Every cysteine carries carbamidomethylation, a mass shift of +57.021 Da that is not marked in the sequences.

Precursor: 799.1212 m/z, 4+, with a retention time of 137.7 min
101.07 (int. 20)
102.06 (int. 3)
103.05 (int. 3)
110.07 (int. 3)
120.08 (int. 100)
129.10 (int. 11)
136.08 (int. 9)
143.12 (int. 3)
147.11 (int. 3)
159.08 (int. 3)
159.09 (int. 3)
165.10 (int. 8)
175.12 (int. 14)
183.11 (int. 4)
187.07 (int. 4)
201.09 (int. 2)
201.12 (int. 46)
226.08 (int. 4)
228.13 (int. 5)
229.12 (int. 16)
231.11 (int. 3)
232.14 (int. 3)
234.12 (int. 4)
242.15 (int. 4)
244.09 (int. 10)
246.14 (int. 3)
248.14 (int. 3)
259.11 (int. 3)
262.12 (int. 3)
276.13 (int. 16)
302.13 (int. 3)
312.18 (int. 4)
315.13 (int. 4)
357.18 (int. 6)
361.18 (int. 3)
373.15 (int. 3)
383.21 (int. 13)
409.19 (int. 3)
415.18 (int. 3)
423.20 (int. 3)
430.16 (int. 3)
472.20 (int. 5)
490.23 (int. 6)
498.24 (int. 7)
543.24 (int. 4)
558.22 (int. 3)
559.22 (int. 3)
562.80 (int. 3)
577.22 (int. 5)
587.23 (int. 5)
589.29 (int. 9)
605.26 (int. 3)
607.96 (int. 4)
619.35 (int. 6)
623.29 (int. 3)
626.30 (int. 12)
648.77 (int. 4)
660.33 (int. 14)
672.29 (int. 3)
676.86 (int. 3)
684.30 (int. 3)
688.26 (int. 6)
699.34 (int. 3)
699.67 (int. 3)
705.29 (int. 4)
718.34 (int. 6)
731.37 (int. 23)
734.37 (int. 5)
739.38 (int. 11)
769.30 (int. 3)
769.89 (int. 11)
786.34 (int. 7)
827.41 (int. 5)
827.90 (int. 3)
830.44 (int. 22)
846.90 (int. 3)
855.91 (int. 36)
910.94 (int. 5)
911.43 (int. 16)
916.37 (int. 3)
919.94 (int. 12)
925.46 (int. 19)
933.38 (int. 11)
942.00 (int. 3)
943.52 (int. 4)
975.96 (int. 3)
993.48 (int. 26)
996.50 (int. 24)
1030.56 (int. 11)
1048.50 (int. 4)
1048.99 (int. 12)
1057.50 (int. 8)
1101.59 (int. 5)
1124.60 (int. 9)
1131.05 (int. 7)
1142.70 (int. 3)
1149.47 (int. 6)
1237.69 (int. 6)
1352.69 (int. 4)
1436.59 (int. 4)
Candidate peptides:
1. DLQDAENFFQFQGDADDLKAWLQDAHR: very strong
Mods: none | Elemental formula: C141H201N39O47 | Theoretical neutral mass: 3192.4537 Da | Precursor error: +0.6 ppm | Cleavages seen: 24 of 26 | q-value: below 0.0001 | From protein: Spectrin beta chain, erythrocytic (Sptb, P15508) | Species: Mus musculus | Residues whose order the peaks leave open: D1-L2, N7-F8
Peak labels:
175.12	y1
312.18	y2
383.21	y3
498.24	y4
626.30	y5
739.38	y6
925.46	y7
996.50	y8
1124.60	y9
562.80	y9^2
1237.69	y10
619.35	y10^2
1352.69	y11
676.86	y11^2
734.37	y12^2
769.89	y13^2
827.41	y14^2
855.91	y15^2
919.94	y16^2
993.48	y17^2
1057.50	y18^2
1131.05	y19^2
229.12	b2
357.18	b3
472.20	b4
543.24	b5
672.29	b6
933.38	b8
361.18	y6-H2O^2
846.90	y15-H2O^2
910.94	y16-H2O^2
911.43	y16-NH3^2
1048.50	y18-H2O^2
1048.99	y18-NH3^2
769.30	b7-NH3
916.37	b8-NH3
201.12	a2
187.07	DA internal
201.09	AE internal
234.12	NF-CO internal
242.15	LQ internal
244.09	QD internal
248.14	FQ-CO internal
262.12	NF internal
276.13	FQ internal
315.13	QDA internal
409.19	NFF internal
415.18	ADDL internal
423.20	FFQ internal
430.16	DAEN internal
101.07	Q immonium
102.06	E immonium
110.07	H immonium
120.08	F immonium
159.09	W immonium
Another precursor seems to contribute: SAAEM(+15.99)VLSDDNFASIVAAVEEGR, charge 3, m/z 799.71; its peaks: b2 159.08, y2 232.14, y4 490.23, y5 589.29, b6 605.26, y6 660.33, b7 718.34, y7 731.37, y8 830.44, y9 943.52, y10 1030.56, y11 1101.59, b11 1149.47

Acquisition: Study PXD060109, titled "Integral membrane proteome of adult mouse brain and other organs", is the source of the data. Sample: Mus musculus. The sample: genotype: wild type; material: lung; extract: integral membrane fraction (carbonate-extracted); time: adult. enzyme=trypsin.